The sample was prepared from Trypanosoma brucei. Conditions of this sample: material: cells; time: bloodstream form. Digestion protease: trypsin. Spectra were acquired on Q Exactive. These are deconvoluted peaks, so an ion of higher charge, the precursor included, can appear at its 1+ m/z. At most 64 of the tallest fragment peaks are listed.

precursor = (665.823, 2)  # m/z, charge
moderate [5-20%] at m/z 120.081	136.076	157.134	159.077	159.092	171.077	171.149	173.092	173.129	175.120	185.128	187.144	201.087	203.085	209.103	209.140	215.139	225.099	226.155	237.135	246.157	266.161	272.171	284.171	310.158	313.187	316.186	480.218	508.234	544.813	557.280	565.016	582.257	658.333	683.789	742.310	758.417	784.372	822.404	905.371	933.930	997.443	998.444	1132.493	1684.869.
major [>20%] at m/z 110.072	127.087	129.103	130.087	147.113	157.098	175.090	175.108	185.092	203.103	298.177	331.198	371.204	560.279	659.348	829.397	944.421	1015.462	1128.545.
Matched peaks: 110.072 [Imm-H] | 129.103 [y1-H2O] | 130.087 [y1-NH3] | 147.113 [y1] | 157.134 [int. LA-CO] | 159.092 [Imm-W] | 175.108 [a2] | 185.092 [b2-H2O] | 185.128 [int. LA] | 187.144 [int. TL-CO] | 203.103 [b2] | 215.139 [int. TL] | 225.099 [int. SH] | 266.161 [y2-H2O] | 284.171 [y2] | 298.177 [b3-H2O] | 316.186 [b3] | 371.204 [y3] | 508.234 [y9++] | 557.280 [y4] | 658.333 [y5] | 829.397 [y7] | 944.421 [y8] | 997.443 [y9-H2O] | 998.444 [y9-H2O M+1] | 1015.462 [y9] | 1128.545 [y10]
First choice: TTLADGNTWSHK
Certainty: firm, 99%
Elemental formula: C57H87N17O20
Matched intensity: 61%
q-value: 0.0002
Protein match: dolichyl-diphosphooligosaccharide--protein glycotransferase (Tb05.28F8.510, Q57W34)
Location: 621-632
Protein's organism: Trypanosoma brucei
Observed mass: 1329.631 Da
Order not shown by the fragments: G6-N7